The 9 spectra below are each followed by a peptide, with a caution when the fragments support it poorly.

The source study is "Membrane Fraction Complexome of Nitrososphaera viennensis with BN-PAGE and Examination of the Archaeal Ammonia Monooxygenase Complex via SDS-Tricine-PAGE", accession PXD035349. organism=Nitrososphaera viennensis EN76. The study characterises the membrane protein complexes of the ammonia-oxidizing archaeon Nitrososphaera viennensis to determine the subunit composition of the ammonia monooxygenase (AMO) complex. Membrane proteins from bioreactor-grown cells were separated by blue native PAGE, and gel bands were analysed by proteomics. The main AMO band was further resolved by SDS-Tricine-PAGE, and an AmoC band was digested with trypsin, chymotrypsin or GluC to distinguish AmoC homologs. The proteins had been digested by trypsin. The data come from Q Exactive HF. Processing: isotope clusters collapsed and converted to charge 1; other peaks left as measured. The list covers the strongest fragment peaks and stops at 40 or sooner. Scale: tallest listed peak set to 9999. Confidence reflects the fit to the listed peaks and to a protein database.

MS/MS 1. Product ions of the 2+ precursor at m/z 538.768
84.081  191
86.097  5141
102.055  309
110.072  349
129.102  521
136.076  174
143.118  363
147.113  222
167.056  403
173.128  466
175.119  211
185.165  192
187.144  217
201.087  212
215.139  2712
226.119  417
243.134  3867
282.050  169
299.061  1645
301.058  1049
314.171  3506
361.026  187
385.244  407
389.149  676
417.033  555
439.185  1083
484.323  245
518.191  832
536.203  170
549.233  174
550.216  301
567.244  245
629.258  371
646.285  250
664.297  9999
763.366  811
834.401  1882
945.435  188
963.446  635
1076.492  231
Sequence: IEAVPQM(diox)EK, probability 90%
Mods: dioxidation on M7 | Intensity explained: 82% | Order not fixed by the main ion series: M7-E8
Marked peaks:
84.081  191 "immonium K-17"
86.097  5141 "immonium L/I"
102.055  309 "immonium E"
110.072  349 "?"
129.102  521 "y1-18"
136.076  174 "?"
143.118  363 "?"
147.113  222 "y1"
167.056  403 "?"
173.128  466 "?"
175.119  211 "?"
185.165  192 "?"
187.144  217 "?"
201.087  212 "internal EA"
215.139  2712 "a2"
226.119  417 "internal PQ"
243.134  3867 "b2"
282.050  169 "?"
299.061  1645 "?"
301.058  1049 "?"
314.171  3506 "b3"
361.026  187 "?"
385.244  407 "?"
389.149  676 "internal PQM(diox)"
417.033  555 "?"
439.185  1083 "y3"
484.323  245 "?"
518.191  832 "internal PQM(diox)E"
536.203  170 "?"
549.233  174 "y4-18"
550.216  301 "y4-17"
567.244  245 "y4"
629.258  371 "?"
646.285  250 "y5-18"
664.297  9999 "y5"
763.366  811 "y6"
834.401  1882 "y7"
945.435  188 "y8-18"
963.446  635 "y8"
1076.492  231 "?"

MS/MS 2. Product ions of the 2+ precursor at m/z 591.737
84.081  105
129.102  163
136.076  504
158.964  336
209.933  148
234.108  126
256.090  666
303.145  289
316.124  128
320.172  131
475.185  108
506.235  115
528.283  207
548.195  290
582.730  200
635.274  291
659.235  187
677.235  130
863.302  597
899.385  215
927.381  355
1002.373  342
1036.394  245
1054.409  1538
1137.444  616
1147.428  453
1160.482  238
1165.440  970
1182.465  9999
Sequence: YRGEEYESQ with a sodium ion in place of a proton (+21.982 Da); the site is not settled, probability 90%
Marked peaks:
84.081  105 "?"
129.102  163 "?"
136.076  504 "immonium Y"
158.964  336 "?"
209.933  148 "?"
234.108  126 "y2"
256.090  666 "?"
303.145  289 "b2-17"
316.124  128 "?"
320.172  131 "b2"
475.185  108 "b7(2+)"
506.235  115 "b4"
528.283  207 "?"
548.195  290 "y4"
582.730  200 "prec-18(2+)"
635.274  291 "b5"
659.235  187 "y5-18"
677.235  130 "y5"
863.302  597 "y7"
899.385  215 "?"
927.381  355 "?"
1002.373  342 "y8-17"
1036.394  245 "b8"
1054.409  1538 "?"
1137.444  616 "?"
1147.428  453 "?"
1160.482  238 "?"
1165.440  970 "?"
1182.465  9999 "prec"

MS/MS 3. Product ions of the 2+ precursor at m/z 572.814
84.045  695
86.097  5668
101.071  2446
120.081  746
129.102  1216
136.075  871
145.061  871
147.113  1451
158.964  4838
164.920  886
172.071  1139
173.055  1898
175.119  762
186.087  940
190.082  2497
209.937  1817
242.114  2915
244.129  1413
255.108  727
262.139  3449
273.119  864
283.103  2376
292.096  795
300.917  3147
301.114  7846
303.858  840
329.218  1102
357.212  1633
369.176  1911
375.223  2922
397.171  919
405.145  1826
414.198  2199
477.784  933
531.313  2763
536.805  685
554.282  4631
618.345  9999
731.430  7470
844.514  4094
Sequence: N(deam)GQLISGVIDK, probability 98%
Mods: deamidation on N1 | Intensity explained: 67% | Order not fixed by the main ion series: N1-G2, G7-V8
Marked peaks:
84.045  695 "immonium Q-17"
86.097  5668 "immonium L/I"
101.071  2446 "immonium Q"
120.081  746 "?"
129.102  1216 "y1-18"
136.075  871 "?"
145.061  871 "a2"
147.113  1451 "y1"
158.964  4838 "?"
164.920  886 "?"
172.071  1139 "?"
173.055  1898 "b2"
175.119  762 "?"
186.087  940 "internal GQ"
190.082  2497 "?"
209.937  1817 "?"
242.114  2915 "?"
244.129  1413 "y2-18"
255.108  727 "?"
262.139  3449 "y2"
273.119  864 "a3"
283.103  2376 "b3-18"
292.096  795 "?"
300.917  3147 "?"
301.114  7846 "b3"
303.858  840 "?"
329.218  1102 "?"
357.212  1633 "y3-18"
369.176  1911 "?"
375.223  2922 "y3"
397.171  919 "b4-17"
405.145  1826 "?"
414.198  2199 "b4"
477.784  933 "y9-18(2+)"
531.313  2763 "y5"
536.805  685 "?"
554.282  4631 "?"
618.345  9999 "y6"
731.430  7470 "y7"
844.514  4094 "y8"

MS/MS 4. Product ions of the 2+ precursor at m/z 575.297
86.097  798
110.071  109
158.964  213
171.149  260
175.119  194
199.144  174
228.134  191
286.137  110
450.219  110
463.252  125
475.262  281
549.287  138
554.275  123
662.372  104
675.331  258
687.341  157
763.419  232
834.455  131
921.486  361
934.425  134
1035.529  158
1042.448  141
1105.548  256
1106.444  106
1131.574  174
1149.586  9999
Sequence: VVLEPDTAAGR, carrying a sodium ion in place of a proton (+21.982 Da) at an undetermined site, probability 40%
Marked peaks:
86.097  798 "immonium L/I"
110.071  109 "?"
158.964  213 "?"
171.149  260 "a2"
175.119  194 "y1"
199.144  174 "b2"
228.134  191 "?"
286.137  110 "?"
450.219  110 "?"
463.252  125 "b4"
475.262  281 "y5"
549.287  138 "?"
554.275  123 "?"
662.372  104 "?"
675.331  258 "b6"
687.341  157 "y7"
763.419  232 "?"
834.455  131 "?"
921.486  361 "?"
934.425  134 "y9-17"
1035.529  158 "?"
1042.448  141 "?"
1105.548  256 "?"
1106.444  106 "?"
1131.574  174 "?"
1149.586  9999 "prec"

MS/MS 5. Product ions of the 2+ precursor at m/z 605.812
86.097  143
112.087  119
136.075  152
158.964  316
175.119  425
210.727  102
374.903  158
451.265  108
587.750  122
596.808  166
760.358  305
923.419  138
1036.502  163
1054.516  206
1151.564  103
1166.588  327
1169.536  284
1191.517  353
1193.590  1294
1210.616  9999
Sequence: RTTSGQEYIR, probability 90%
Mods: none | Intensity explained: 80% | Order not fixed by the main ion series: T2-E7
Marked peaks:
86.097  143 "immonium L/I"
112.087  119 "immonium R-17"
136.075  152 "immonium Y"
158.964  316 "?"
175.119  425 "y1"
210.727  102 "?"
374.903  158 "?"
451.265  108 "y3"
587.750  122 "?"
596.808  166 "prec-18(2+)"
760.358  305 "b7"
923.419  138 "b8"
1036.502  163 "b9"
1054.516  206 "y9"
1151.564  103 "?"
1166.588  327 "?"
1169.536  284 "?"
1191.517  353 "?"
1193.590  1294 "?"
1210.616  9999 "prec"

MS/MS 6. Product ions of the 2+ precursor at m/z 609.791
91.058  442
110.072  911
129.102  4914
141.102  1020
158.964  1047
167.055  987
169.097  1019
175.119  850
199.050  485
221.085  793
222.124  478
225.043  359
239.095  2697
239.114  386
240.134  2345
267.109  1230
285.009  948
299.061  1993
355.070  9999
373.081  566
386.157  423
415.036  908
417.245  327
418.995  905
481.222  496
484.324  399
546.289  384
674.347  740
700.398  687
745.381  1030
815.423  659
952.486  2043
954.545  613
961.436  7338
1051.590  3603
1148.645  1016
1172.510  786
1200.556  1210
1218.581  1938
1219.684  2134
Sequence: HEHDSEPVLR, probability 80%
Marked peaks:
91.058  442 "?"
110.072  911 "immonium H"
129.102  4914 "?"
141.102  1020 "?"
158.964  1047 "?"
167.055  987 "?"
169.097  1019 "?"
175.119  850 "y1"
199.050  485 "?"
221.085  793 "?"
222.124  478 "?"
225.043  359 "?"
239.095  2697 "?"
239.114  386 "a2"
240.134  2345 "?"
267.109  1230 "b2"
285.009  948 "?"
299.061  1993 "?"
355.070  9999 "?"
373.081  566 "?"
386.157  423 "b3-18"
415.036  908 "?"
417.245  327 "?"
418.995  905 "?"
481.222  496 "?"
484.324  399 "y4"
546.289  384 "?"
674.347  740 "?"
700.398  687 "y6"
745.381  1030 "?"
815.423  659 "y7"
952.486  2043 "y8"
954.545  613 "?"
961.436  7338 "?"
1051.590  3603 "?"
1148.645  1016 "?"
1172.510  786 "?"
1200.556  1210 "?"
1218.581  1938 "prec"
1219.684  2134 "?"

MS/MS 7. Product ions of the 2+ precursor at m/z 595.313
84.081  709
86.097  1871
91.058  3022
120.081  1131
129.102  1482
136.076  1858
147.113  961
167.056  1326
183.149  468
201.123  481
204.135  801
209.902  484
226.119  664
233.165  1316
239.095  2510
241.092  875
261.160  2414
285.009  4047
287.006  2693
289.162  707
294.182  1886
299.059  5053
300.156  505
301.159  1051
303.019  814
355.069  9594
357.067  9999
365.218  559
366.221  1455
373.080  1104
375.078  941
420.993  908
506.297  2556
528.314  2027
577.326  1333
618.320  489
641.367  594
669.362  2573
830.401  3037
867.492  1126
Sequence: IFVPDITDNR, probability 65%
Marked peaks:
84.081  709 "?"
86.097  1871 "immonium L/I"
91.058  3022 "?"
120.081  1131 "immonium F"
129.102  1482 "?"
136.076  1858 "?"
147.113  961 "?"
167.056  1326 "?"
183.149  468 "?"
201.123  481 "?"
204.135  801 "?"
209.902  484 "?"
226.119  664 "?"
233.165  1316 "a2"
239.095  2510 "?"
241.092  875 "?"
261.160  2414 "b2"
285.009  4047 "?"
287.006  2693 "?"
289.162  707 "y2"
294.182  1886 "?"
299.059  5053 "?"
300.156  505 "?"
301.159  1051 "?"
303.019  814 "?"
355.069  9594 "?"
357.067  9999 "?"
365.218  559 "?"
366.221  1455 "?"
373.080  1104 "?"
375.078  941 "?"
420.993  908 "?"
506.297  2556 "?"
528.314  2027 "?"
577.326  1333 "?"
618.320  489 "y5"
641.367  594 "?"
669.362  2573 "?"
830.401  3037 "y7"
867.492  1126 "?"

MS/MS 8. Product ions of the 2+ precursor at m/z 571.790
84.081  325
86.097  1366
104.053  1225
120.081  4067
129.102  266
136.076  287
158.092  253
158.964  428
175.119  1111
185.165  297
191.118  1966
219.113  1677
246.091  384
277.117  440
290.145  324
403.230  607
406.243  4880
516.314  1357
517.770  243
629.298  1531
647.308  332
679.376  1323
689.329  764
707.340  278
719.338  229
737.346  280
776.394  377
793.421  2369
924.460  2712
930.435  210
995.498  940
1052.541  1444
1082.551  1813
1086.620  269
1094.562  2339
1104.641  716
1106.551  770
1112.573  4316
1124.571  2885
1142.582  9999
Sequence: FAMNYLIDR, probability 90%
Mods: none | Intensity explained: 38% | Order not fixed by the main ion series: none
Marked peaks:
84.081  325 "?"
86.097  1366 "immonium L/I"
104.053  1225 "immonium M"
120.081  4067 "immonium F"
129.102  266 "?"
136.076  287 "immonium Y"
158.092  253 "y1-17"
158.964  428 "?"
175.119  1111 "y1"
185.165  297 "?"
191.118  1966 "a2"
219.113  1677 "b2"
246.091  384 "?"
277.117  440 "?"
290.145  324 "y2"
403.230  607 "y3"
406.243  4880 "?"
516.314  1357 "y4"
517.770  243 "?"
629.298  1531 "?"
647.308  332 "?"
679.376  1323 "y5"
689.329  764 "?"
707.340  278 "?"
719.338  229 "?"
737.346  280 "?"
776.394  377 "y6-17"
793.421  2369 "y6"
924.460  2712 "y7"
930.435  210 "?"
995.498  940 "y8"
1052.541  1444 "?"
1082.551  1813 "?"
1086.620  269 "?"
1094.562  2339 "?"
1104.641  716 "?"
1106.551  770 "?"
1112.573  4316 "?"
1124.571  2885 "?"
1142.582  9999 "?"

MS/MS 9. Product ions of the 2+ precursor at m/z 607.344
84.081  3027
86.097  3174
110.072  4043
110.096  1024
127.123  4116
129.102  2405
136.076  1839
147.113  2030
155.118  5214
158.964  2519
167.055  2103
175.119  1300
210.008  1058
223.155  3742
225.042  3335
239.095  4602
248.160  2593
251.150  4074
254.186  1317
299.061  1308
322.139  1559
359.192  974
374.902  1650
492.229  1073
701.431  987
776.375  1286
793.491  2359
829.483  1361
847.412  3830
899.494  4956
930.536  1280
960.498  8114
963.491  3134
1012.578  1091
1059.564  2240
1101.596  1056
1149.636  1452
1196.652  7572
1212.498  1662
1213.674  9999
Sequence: (+26)-KVIAANVDETK, probability 70%
Marked peaks:
84.081  3027 "immonium K-17"
86.097  3174 "immonium L/I"
110.072  4043 "?"
110.096  1024 "?"
127.123  4116 "a1"
129.102  2405 "y1-18"
136.076  1839 "?"
147.113  2030 "y1"
155.118  5214 "b1"
158.964  2519 "?"
167.055  2103 "?"
175.119  1300 "?"
210.008  1058 "?"
223.155  3742 "?"
225.042  3335 "?"
239.095  4602 "?"
248.160  2593 "y2"
251.150  4074 "?"
254.186  1317 "b2"
299.061  1308 "?"
322.139  1559 "?"
359.192  974 "y3-18"
374.902  1650 "?"
492.229  1073 "y4"
701.431  987 "?"
776.375  1286 "y7"
793.491  2359 "?"
829.483  1361 "?"
847.412  3830 "y8"
899.494  4956 "?"
930.536  1280 "?"
960.498  8114 "y9"
963.491  3134 "?"
1012.578  1091 "?"
1059.564  2240 "y10"
1101.596  1056 "?"
1149.636  1452 "?"
1196.652  7572 "?"
1212.498  1662 "?"
1213.674  9999 "prec"